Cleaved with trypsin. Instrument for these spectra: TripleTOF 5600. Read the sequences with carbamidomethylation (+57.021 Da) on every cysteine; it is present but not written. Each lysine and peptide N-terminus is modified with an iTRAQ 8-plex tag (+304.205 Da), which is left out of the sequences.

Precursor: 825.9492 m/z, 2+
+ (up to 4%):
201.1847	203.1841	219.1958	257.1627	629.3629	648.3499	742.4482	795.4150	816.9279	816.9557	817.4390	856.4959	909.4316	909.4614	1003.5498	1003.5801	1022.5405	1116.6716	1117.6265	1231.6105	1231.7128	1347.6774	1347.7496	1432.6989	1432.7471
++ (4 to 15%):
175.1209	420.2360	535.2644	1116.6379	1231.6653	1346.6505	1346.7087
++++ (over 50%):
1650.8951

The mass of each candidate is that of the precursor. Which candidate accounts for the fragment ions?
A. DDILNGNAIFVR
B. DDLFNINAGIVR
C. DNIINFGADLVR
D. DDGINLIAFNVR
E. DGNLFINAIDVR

B.

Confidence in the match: 0.99
Fragment matches: 175.1209: y(1), 257.1627: y(2)-17, 420.2360: b(1), 535.2644: b(2), 629.3629: y(6), 648.3499: b(3), 742.4482: y(7), 795.4150: b(4), 816.9557: p-18^2, 817.4390: p-17^2, 856.4959: y(8), 909.4614: b(5), 1003.5801: y(9), 1022.5405: b(6), 1116.6379: y(10), 1231.6653: y(11), 1650.8951: p